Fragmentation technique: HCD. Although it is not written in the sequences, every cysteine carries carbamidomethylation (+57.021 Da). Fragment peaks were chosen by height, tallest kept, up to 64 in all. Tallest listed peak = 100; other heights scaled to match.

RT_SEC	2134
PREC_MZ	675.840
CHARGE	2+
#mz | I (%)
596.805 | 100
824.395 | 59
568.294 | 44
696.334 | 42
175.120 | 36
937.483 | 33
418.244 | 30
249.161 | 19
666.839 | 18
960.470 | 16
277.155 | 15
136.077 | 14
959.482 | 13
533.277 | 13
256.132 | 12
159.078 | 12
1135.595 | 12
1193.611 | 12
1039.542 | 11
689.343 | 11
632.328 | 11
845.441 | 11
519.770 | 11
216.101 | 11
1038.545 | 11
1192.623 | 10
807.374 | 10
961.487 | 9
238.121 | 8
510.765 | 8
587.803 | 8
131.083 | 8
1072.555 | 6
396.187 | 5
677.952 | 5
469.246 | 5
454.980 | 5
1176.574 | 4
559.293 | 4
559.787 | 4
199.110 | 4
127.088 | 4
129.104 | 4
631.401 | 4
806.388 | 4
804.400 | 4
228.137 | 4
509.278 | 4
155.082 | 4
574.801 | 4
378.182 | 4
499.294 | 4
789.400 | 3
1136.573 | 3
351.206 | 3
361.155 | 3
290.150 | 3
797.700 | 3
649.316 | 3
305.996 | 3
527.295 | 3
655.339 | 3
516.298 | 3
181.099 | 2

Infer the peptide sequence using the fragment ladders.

Since the precursor at m/z 675.840 has charge 2+, its neutral mass is 1349.665 Da.

y series, read from the C-terminus, beginning at water plus a proton (19.018):
y1 175.120: +156.102 = R
y2 290.150: +115.030 = D
y3 418.244: +128.094 = K
y4 533.277: +115.033 = D
y5 696.334: +163.057 = Y
y6 824.395: +128.061 = Q
y7 937.483: +113.088 = L/I
y8 1038.545: +101.062 = T
y9 1135.595: +97.050 = P
y10 1192.623: +57.028 = G
What is left from the last y ion to MH+: 158.05 = a gap (could be A + S, or G + T, in either order)

b ladder, read from the N-terminal end, beginning with a proton (1.007):
b2 159.078: +158.071 = a gap (could be A + S, or G + T, in either order)
b3 216.101: +57.023 = G
b? 527.295: +311.194 = an unread stretch
b? 655.339: +128.044 = Q

What the steps support is [158.071 Da]GPTLQYDKDR; they leave the rest open. Read L as L or I.

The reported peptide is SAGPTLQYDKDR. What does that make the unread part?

SA accounts for the 158.071 gap (calc. 158.069).
Total: 1349.658 Da calculated, 1349.665 Da from the precursor.

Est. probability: 99%
Peaks accounted for: int GP-CO at 127.088 | a2+ at 131.083 | imm. Y at 136.077 | int GP at 155.082 | b2+ at 159.078 | y1+ at 175.120 | int PT-H2O at 181.099 | int PT at 199.110 | b3+ at 216.101 | int GPT-H2O at 238.121 | int GPT at 256.132 | y2+ at 290.150 | b5-H2O+ at 396.187 | y3+ at 418.244 | y7++ at 469.246 | a6+ at 499.294 | b6-H2O+ at 509.278 | y8-H2O++ at 510.765 | y8++ at 519.770 | b6+ at 527.295 | y4+ at 533.277 | y9-H2O++ at 559.293 | y9-NH3++ at 559.787 | y9++ at 568.294 | y10-H2O++ at 587.803 | y10++ at 596.805 | y11++ at 632.328 | b7+ at 655.339 | prec-H2O++ at 666.839 | y5+ at 696.334 | y6-H2O+ at 806.388 | y6-NH3+ at 807.374 | y6+ at 824.395 | y7+ at 937.483 | y8+ at 1038.545 | y8+ 13C at 1039.542 | y9+ at 1135.595 | b11+ at 1176.574 | y10+ at 1192.623